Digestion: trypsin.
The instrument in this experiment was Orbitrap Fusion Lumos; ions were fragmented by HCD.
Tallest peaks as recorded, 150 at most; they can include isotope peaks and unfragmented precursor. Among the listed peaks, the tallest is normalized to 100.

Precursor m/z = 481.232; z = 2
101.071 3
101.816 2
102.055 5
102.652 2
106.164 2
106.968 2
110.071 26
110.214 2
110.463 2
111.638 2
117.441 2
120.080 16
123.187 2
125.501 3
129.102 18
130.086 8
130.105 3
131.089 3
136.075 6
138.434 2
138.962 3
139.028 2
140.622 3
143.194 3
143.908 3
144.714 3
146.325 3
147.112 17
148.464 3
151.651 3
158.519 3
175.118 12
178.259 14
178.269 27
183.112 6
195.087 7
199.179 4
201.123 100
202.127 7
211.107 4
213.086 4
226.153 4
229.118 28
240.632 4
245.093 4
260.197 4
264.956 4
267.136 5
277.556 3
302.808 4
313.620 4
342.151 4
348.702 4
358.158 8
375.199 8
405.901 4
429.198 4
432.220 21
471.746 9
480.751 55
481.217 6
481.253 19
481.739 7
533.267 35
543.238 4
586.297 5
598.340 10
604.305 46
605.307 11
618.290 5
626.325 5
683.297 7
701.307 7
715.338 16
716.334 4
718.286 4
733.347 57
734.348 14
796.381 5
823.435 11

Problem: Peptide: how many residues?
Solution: 9 residues.

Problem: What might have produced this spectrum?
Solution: DLEATGAER (confident)

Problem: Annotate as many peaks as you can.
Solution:
- 175.118: y1
- 375.199: y3
- 432.220: y4
- 533.267: y5
- 267.136: y5++
- 604.305: y6
- 733.347: y7
- 229.118: b2
- 358.158: b3
- 429.198: b4
- 586.297: y6-H2O
- 715.338: y7-H2O
- 211.107: b2-H2O
- 201.123: a2
- 102.055: imm E
- 202.127: a2 isotope
- 605.307: y6 isotope
- 734.348: y7 isotope

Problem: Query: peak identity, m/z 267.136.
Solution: The peak at m/z 267.136 belongs to y5++, i.e. the last 5 residues (TGAER), charge 2+.

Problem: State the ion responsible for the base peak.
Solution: m/z 201.123 represents a2, namely the first 2 residues (DL), charge 1+, minus CO.